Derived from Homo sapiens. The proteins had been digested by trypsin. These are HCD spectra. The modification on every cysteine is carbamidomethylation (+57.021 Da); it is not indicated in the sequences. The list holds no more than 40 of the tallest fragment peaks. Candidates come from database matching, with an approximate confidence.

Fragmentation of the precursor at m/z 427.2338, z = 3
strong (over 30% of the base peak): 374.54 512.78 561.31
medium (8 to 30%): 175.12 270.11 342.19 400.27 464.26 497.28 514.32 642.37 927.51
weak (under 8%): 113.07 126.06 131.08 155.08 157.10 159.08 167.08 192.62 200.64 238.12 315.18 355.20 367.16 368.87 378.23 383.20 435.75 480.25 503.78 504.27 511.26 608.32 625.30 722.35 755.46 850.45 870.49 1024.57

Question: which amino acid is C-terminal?
R, arginine.

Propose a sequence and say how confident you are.
ASPPGDLQNPKR (prob. 99%)

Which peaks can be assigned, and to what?
mz,ion
131.08,a2
155.08,int. PG
159.08,b2
175.12,y1
200.64,y3^2
238.12,b3-H2O
270.11,int. PGD
342.19,y9^3
367.16,int. PPGD
374.54,y10^3
378.23,y6^2
383.20,int. PGDL
400.27,y3
435.75,y7^2
464.26,y8^2
480.25,int. PPGDL
503.78,y9-H2O^2
504.27,y9-NH3^2
511.26,int. PGDLQ
512.78,y9^2
514.32,y4
561.31,y10^2
625.30,int. PGDLQN
642.37,y5
755.46,y6
870.49,y7
927.51,y8
1024.57,y9